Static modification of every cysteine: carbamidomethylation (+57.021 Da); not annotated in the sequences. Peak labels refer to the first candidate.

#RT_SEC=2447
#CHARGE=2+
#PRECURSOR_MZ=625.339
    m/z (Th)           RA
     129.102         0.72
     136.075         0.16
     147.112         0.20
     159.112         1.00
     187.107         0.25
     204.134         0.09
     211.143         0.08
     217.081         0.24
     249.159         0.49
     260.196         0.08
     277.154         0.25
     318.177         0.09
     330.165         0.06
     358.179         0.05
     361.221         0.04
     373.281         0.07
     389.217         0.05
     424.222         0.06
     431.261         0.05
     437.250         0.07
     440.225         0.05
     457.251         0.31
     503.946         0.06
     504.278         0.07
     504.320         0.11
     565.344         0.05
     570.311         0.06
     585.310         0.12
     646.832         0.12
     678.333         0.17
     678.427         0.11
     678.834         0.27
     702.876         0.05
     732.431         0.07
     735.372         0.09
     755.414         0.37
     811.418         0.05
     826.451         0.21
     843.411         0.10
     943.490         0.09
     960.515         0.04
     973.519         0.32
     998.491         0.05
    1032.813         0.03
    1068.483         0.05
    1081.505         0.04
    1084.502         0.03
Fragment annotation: 457.251 (y4), 585.310 (y5 +Q), 755.414 (y7 +GL), 826.451 (y8 +A), 973.519 (y9 +F), 277.154 (b2 +YI), 424.222 (b3 +F), 440.225 (y4-NH3), 249.159 (a2), 389.217 (int IFAG), 136.075 (immonium Y)
Best candidate: YIFAGLQPGQR (near certain, 99%)
Mods: none
Elemental formula: C58H88N16O15
Monoisotopic mass: 1248.6615 Da
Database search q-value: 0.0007
Species: Mycolicibacterium smegmatis
Measured neutral mass: 1248.663 Da

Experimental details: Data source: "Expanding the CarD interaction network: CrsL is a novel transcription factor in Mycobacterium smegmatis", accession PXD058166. Species of origin: Mycolicibacterium smegmatis. Recorded for this sample: material: cells; genotype: wild type (untagged); time: stationary phase (24 h); medium: Middlebrook 7H9 with 0.2% glycerol and 0.05% Tween 80; extract: anti-FLAG immunoprecipitation eluate. Enzyme used for proteolysis: trypsin. Instrument used: Orbitrap Fusion Lumos. Fragmentation used: HCD.